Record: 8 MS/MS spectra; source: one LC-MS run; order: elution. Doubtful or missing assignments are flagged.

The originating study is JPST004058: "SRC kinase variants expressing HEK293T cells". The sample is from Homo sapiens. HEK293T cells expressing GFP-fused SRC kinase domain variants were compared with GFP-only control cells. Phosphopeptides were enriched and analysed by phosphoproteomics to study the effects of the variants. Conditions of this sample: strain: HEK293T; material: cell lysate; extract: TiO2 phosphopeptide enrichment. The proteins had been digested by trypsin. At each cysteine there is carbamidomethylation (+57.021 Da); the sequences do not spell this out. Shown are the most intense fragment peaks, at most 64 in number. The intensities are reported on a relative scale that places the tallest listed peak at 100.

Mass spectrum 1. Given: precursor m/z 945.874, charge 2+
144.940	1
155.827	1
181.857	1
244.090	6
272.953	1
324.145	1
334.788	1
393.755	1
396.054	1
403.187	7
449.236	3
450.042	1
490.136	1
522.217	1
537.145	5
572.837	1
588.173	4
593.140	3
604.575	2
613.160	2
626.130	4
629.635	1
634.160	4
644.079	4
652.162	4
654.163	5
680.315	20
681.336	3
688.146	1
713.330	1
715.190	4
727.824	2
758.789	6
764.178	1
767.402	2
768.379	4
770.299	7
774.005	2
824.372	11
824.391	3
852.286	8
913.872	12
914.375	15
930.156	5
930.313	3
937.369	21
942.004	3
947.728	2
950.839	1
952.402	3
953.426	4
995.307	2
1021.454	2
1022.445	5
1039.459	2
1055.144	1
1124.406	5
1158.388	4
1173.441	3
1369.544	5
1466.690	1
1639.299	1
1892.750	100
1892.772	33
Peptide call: LSSSM[Oxidation]Y[Phospho]SSQGSSGSSQSK
Confidence: fairly confident, 85%
Competing matches: another sequence or form (doubtful, 15%)
Modifications: oxidation on M5 and phosphorylation on Y6; Protein match: Mediator of RNA polymerase II transcription subunit 1 (MED1, Q15648); Measured neutral mass: 1889.733 Da
Fragment annotation:
144.940	1	unknown
155.827	1	unknown
181.857	1	unknown
244.090	6	unknown
272.953	1	unknown
324.145	1	unknown
334.788	1	unknown
393.755	1	unknown
396.054	1	unknown
403.187	7	unknown
449.236	3	y4
450.042	1	unknown
490.136	1	unknown
522.217	1	b5
537.145	5	unknown
572.837	1	unknown
588.173	4	unknown
593.140	3	unknown
604.575	2	unknown
613.160	2	unknown
626.130	4	unknown
629.635	1	unknown
634.160	4	unknown
644.079	4	unknown
652.162	4	unknown
654.163	5	unknown
680.315	20	y7
681.336	3	unknown
688.146	1	unknown
713.330	1	unknown
715.190	4	unknown
727.824	2	unknown
758.789	6	y14++
764.178	1	unknown
767.402	2	unknown
768.379	4	unknown
770.299	7	unknown
774.005	2	unknown
824.372	11	y9
824.391	3	unknown
852.286	8	b7
913.872	12	precursor-CH4SO++
914.375	15	precursor-CH4SO++ iso1
930.156	5	unknown
930.313	3	unknown
937.369	21	precursor-NH3++
942.004	3	unknown
947.728	2	unknown
950.839	1	unknown
952.402	3	unknown
953.426	4	unknown
995.307	2	unknown
1021.454	2	y11-H2O
1022.445	5	y11-NH3
1039.459	2	y11
1055.144	1	unknown
1124.406	5	b10
1158.388	4	unknown
1173.441	3	unknown
1369.544	5	y13
1466.690	1	unknown
1639.299	1	unknown
1892.750	100	unknown
1892.772	33	unknown

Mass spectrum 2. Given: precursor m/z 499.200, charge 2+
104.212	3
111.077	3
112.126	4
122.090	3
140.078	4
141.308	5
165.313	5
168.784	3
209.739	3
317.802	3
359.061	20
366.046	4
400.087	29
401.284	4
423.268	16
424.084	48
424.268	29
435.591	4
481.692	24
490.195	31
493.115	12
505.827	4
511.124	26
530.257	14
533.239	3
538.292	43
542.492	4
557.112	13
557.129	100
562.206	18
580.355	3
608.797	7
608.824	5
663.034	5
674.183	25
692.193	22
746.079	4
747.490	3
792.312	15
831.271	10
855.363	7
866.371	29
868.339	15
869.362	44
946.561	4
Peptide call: ESY[Phospho]DYLK
Confidence: fairly confident, 85%
Competing matches: another sequence or form (doubtful, 15%)
Modifications: phosphorylation on Y3; Protein match: Vacuolar protein sorting-associated protein 29 (VPS29, Q9UBQ0); Measured neutral mass: 996.385 Da
Fragment annotation:
104.212	3	unknown
111.077	3	unknown
112.126	4	unknown
122.090	3	unknown
140.078	4	unknown
141.308	5	unknown
165.313	5	unknown
168.784	3	unknown
209.739	3	unknown
317.802	3	unknown
359.061	20	unknown
366.046	4	unknown
400.087	29	unknown
401.284	4	unknown
423.268	16	y3
424.084	48	unknown
424.268	29	unknown
435.591	4	unknown
481.692	24	unknown
490.195	31	precursor-H2O++
493.115	12	unknown
505.827	4	unknown
511.124	26	unknown
530.257	14	unknown
533.239	3	unknown
538.292	43	y4
542.492	4	unknown
557.112	13	unknown
557.129	100	b4-H2O
562.206	18	unknown
580.355	3	unknown
608.797	7	unknown
608.824	5	unknown
663.034	5	unknown
674.183	25	unknown
692.193	22	unknown
746.079	4	unknown
747.490	3	unknown
792.312	15	unknown
831.271	10	unknown
855.363	7	unknown
866.371	29	unknown
868.339	15	y6
869.362	44	unknown
946.561	4	unknown

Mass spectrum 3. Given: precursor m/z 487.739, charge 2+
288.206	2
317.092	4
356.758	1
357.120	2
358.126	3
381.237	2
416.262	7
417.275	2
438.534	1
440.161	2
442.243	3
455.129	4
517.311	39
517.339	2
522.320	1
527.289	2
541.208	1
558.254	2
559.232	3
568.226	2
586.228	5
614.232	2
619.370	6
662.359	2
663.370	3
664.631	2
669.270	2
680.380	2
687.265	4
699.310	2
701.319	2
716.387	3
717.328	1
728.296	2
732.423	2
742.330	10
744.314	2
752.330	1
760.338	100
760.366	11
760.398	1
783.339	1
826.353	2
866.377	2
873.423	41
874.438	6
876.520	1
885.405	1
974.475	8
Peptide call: TLY[Phospho]TQIR
Confidence: confident, 99%
Competing matches: none found
Modifications: phosphorylation on Y3; Protein match: COP9 signalosome complex subunit 1 (GPS1, Q13098); Measured neutral mass: 973.463 Da
Fragment annotation:
288.206	2	y2
317.092	4	unknown
356.758	1	unknown
357.120	2	internal-LY[Phospho]
358.126	3	unknown
381.237	2	unknown
416.262	7	y3
417.275	2	unknown
438.534	1	unknown
440.161	2	b3-H2O
442.243	3	unknown
455.129	4	unknown
517.311	39	y4
517.339	2	unknown
522.320	1	unknown
527.289	2	unknown
541.208	1	b4-H2O
558.254	2	unknown
559.232	3	unknown
568.226	2	unknown
586.228	5	internal-LY[Phospho]TQ
614.232	2	unknown
619.370	6	unknown
662.359	2	unknown
663.370	3	unknown
664.631	2	unknown
669.270	2	b5-H2O
680.380	2	unknown
687.265	4	b5
699.310	2	unknown
701.319	2	unknown
716.387	3	unknown
717.328	1	unknown
728.296	2	unknown
732.423	2	unknown
742.330	10	y5-H2O
744.314	2	unknown
752.330	1	unknown
760.338	100	y5
760.366	11	unknown
760.398	1	unknown
783.339	1	b6-NH3
826.353	2	unknown
866.377	2	unknown
873.423	41	y6
874.438	6	unknown
876.520	1	unknown
885.405	1	unknown
974.475	8	precursor

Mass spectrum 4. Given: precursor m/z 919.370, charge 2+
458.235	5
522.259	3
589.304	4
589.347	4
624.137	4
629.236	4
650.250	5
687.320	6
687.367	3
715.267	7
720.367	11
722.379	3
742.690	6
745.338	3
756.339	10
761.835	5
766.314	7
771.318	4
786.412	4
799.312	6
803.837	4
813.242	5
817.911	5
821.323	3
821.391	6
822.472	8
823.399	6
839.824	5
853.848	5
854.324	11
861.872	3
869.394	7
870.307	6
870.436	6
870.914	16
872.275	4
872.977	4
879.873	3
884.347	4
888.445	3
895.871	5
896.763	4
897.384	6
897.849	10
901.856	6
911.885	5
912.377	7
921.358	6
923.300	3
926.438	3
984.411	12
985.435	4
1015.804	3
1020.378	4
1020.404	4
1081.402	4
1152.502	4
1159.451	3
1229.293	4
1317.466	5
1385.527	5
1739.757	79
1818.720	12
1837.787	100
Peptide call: RSQWES[Phospho]PS[Phospho]PTPSYR
Confidence: fairly confident, 85%
Competing matches: another sequence or form (doubtful, 15%)
Modifications: phosphorylation on S6 and phosphorylation on S8; Protein match: Pre-mRNA-splicing factor ATP-dependent RNA helicase PRP16 (DHX38, Q92620); Measured neutral mass: 1836.725 Da
Fragment annotation:
458.235	5	unknown
522.259	3	y4
589.304	4	unknown
589.347	4	unknown
624.137	4	unknown
629.236	4	unknown
650.250	5	unknown
687.320	6	b5
687.367	3	unknown
715.267	7	unknown
720.367	11	y6
722.379	3	unknown
742.690	6	unknown
745.338	3	unknown
756.339	10	b6-H3PO4
761.835	5	unknown
766.314	7	unknown
771.318	4	unknown
786.412	4	unknown
799.312	6	unknown
803.837	4	unknown
813.242	5	unknown
817.911	5	unknown
821.323	3	unknown
821.391	6	unknown
822.472	8	unknown
823.399	6	unknown
839.824	5	unknown
853.848	5	unknown
854.324	11	b6
861.872	3	unknown
869.394	7	unknown
870.307	6	unknown
870.436	6	unknown
870.914	16	unknown
872.275	4	unknown
872.977	4	unknown
879.873	3	unknown
884.347	4	unknown
888.445	3	unknown
895.871	5	unknown
896.763	4	unknown
897.384	6	unknown
897.849	10	unknown
901.856	6	unknown
911.885	5	unknown
912.377	7	unknown
921.358	6	unknown
923.300	3	unknown
926.438	3	unknown
984.411	12	y8
985.435	4	unknown
1015.804	3	unknown
1020.378	4	unknown
1020.404	4	b8-H3PO4
1081.402	4	unknown
1152.502	4	unknown
1159.451	3	unknown
1229.293	4	unknown
1317.466	5	unknown
1385.527	5	unknown
1739.757	79	unknown
1818.720	12	unknown
1837.787	100	unknown

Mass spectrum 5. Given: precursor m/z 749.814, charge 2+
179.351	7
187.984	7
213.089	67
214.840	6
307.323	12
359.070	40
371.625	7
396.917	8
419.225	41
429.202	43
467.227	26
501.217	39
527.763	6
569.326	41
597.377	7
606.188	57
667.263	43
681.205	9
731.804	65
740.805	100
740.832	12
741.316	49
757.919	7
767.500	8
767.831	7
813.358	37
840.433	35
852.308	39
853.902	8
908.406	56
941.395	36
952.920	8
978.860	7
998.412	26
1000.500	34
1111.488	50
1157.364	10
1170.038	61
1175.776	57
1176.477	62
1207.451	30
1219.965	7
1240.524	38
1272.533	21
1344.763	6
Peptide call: EEELGEY[Phospho]YMKK
Confidence: tentative, 50%
Competing matches: EEELGEYY[Phospho]MKK (doubtful, 35%)
Protein match: Transcription elongation factor SPT5 (SUPT5H, O00267); Measured neutral mass: 1497.613 Da
Fragment annotation under the best match:
179.351	7	unknown
187.984	7	unknown
213.089	67	unknown
214.840	6	unknown
307.323	12	unknown
359.070	40	unknown
371.625	7	unknown
396.917	8	unknown
419.225	41	unknown
429.202	43	unknown
467.227	26	unknown
501.217	39	b4
527.763	6	unknown
569.326	41	unknown
597.377	7	unknown
606.188	57	unknown
667.263	43	unknown
681.205	9	unknown
731.804	65	unknown
740.805	100	precursor-H2O++
740.832	12	unknown
741.316	49	unknown
757.919	7	unknown
767.500	8	unknown
767.831	7	unknown
813.358	37	unknown
840.433	35	unknown
852.308	39	unknown
853.902	8	unknown
908.406	56	unknown
941.395	36	y6
952.920	8	unknown
978.860	7	unknown
998.412	26	y7
1000.500	34	unknown
1111.488	50	y8
1157.364	10	unknown
1170.038	61	unknown
1175.776	57	unknown
1176.477	62	unknown
1207.451	30	unknown
1219.965	7	unknown
1240.524	38	y9
1272.533	21	unknown
1344.763	6	unknown

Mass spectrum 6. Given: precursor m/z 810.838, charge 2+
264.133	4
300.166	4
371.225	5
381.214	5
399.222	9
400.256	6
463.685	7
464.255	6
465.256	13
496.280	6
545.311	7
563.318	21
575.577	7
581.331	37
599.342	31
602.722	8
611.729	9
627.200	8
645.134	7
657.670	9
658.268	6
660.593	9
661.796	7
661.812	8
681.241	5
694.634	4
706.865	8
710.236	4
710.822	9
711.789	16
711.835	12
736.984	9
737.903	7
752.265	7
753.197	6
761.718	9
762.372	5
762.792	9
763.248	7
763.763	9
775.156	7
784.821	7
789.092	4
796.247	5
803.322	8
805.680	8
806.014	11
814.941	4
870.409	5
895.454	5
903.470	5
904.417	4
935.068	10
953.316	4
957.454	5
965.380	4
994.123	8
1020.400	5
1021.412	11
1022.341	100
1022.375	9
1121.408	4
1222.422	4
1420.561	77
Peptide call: SLPTTVPES[Phospho]PNY[Phospho]R
Confidence: fairly confident, 90%
Competing matches: none found
Modifications: phosphorylation on S9 and phosphorylation on Y12; Protein match: La-related protein 1 (LARP1, Q6PKG0); Measured neutral mass: 1619.661 Da
Fragment annotation:
264.133	4	unknown
300.166	4	unknown
371.225	5	unknown
381.214	5	b4-H2O
399.222	9	b4
400.256	6	unknown
463.685	7	unknown
464.255	6	unknown
465.256	13	unknown
496.280	6	internal-PTTVP
545.311	7	unknown
563.318	21	unknown
575.577	7	unknown
581.331	37	b6-H2O
599.342	31	b6
602.722	8	y9-H2O++
611.729	9	y9++
627.200	8	unknown
645.134	7	unknown
657.670	9	unknown
658.268	6	unknown
660.593	9	unknown
661.796	7	y11-H3PO4++
661.812	8	unknown
681.241	5	unknown
694.634	4	unknown
706.865	8	unknown
710.236	4	unknown
710.822	9	unknown
711.789	16	unknown
711.835	12	unknown
736.984	9	unknown
737.903	7	unknown
752.265	7	unknown
753.197	6	unknown
761.718	9	unknown
762.372	5	unknown
762.792	9	unknown
763.248	7	unknown
763.763	9	unknown
775.156	7	unknown
784.821	7	unknown
789.092	4	unknown
796.247	5	y5
803.322	8	unknown
805.680	8	unknown
806.014	11	unknown
814.941	4	unknown
870.409	5	unknown
895.454	5	unknown
903.470	5	unknown
904.417	4	unknown
935.068	10	unknown
953.316	4	unknown
957.454	5	unknown
965.380	4	unknown
994.123	8	unknown
1020.400	5	unknown
1021.412	11	unknown
1022.341	100	y7
1022.375	9	unknown
1121.408	4	y8
1222.422	4	unknown
1420.561	77	y11

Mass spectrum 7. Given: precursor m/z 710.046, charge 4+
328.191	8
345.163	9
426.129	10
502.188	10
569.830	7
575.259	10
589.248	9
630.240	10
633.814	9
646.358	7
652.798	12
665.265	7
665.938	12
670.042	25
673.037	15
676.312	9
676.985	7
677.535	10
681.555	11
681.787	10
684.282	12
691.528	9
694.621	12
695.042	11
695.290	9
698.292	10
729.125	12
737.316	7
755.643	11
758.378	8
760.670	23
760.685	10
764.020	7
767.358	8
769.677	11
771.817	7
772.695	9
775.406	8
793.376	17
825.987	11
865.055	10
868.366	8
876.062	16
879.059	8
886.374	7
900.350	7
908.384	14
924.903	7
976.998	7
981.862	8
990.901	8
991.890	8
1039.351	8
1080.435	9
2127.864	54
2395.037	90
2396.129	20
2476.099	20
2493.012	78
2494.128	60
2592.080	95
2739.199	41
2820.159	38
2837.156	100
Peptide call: NMVDLVNTHHLHS[Phospho]SS[Phospho]DDEDDRLK
Confidence: doubtful, 20%
Competing matches: NMVDLVNTHHLHS[Phospho]S[Phospho]SDDEDDRLK (doubtful, 20%); NMVDLVNT[Phospho]HHLHSS[Phospho]SDDEDDRLK (doubtful, 15%); NMVDLVNT[Phospho]HHLHS[Phospho]SSDDEDDRLK (doubtful, 10%); another sequence or form (doubtful, 35%)
Measured neutral mass: 2836.155 Da
Fragment annotation under the best match:
328.191	8	internal-VDL
345.163	9	b3
426.129	10	unknown
502.188	10	unknown
569.830	7	unknown
575.259	10	unknown
589.248	9	unknown
630.240	10	y10++
633.814	9	unknown
646.358	7	y5
652.798	12	unknown
665.265	7	unknown
665.938	12	unknown
670.042	25	unknown
673.037	15	unknown
676.312	9	unknown
676.985	7	unknown
677.535	10	unknown
681.555	11	unknown
681.787	10	unknown
684.282	12	unknown
691.528	9	unknown
694.621	12	unknown
695.042	11	unknown
695.290	9	unknown
698.292	10	unknown
729.125	12	unknown
737.316	7	unknown
755.643	11	y18+++
758.378	8	y6-NH3
760.670	23	unknown
760.685	10	unknown
764.020	7	unknown
767.358	8	unknown
769.677	11	unknown
771.817	7	unknown
772.695	9	unknown
775.406	8	y6
793.376	17	unknown
825.987	11	unknown
865.055	10	unknown
868.366	8	unknown
876.062	16	unknown
879.059	8	unknown
886.374	7	unknown
900.350	7	unknown
908.384	14	y22+++
924.903	7	unknown
976.998	7	unknown
981.862	8	unknown
990.901	8	unknown
991.890	8	unknown
1039.351	8	unknown
1080.435	9	unknown
2127.864	54	unknown
2395.037	90	y20-H3PO4
2396.129	20	unknown
2476.099	20	unknown
2493.012	78	y20
2494.128	60	y21-H3PO4
2592.080	95	y21
2739.199	41	unknown
2820.159	38	unknown
2837.156	100	unknown

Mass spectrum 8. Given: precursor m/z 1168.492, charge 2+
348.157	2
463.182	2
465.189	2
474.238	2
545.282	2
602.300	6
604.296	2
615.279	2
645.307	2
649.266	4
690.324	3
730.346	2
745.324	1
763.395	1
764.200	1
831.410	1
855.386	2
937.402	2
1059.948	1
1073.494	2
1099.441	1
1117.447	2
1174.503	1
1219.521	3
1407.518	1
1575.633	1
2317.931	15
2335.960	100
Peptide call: AFEDWLNDDLGSY[Phospho]QGAQGNR
Confidence: tentative, 50%
Competing matches: AFEDWLNDDLGS[Phospho]YQGAQGNR (doubtful, 35%)
Protein match: ADP-ribosylation factor GTPase-activating protein 1 (ARFGAP1, Q8N6T3); Measured neutral mass: 2334.969 Da
Fragment annotation under the best match:
348.157	2	b3
463.182	2	b4
465.189	2	unknown
474.238	2	y4
545.282	2	y5
602.300	6	y6
604.296	2	unknown
615.279	2	unknown
645.307	2	unknown
649.266	4	b5
690.324	3	unknown
730.346	2	y7
745.324	1	unknown
763.395	1	unknown
764.200	1	unknown
831.410	1	unknown
855.386	2	unknown
937.402	2	y16++
1059.948	1	unknown
1073.494	2	unknown
1099.441	1	y10-H2O
1117.447	2	y10
1174.503	1	unknown
1219.521	3	b10
1407.518	1	unknown
1575.633	1	unknown
2317.931	15	unknown
2335.960	100	precursor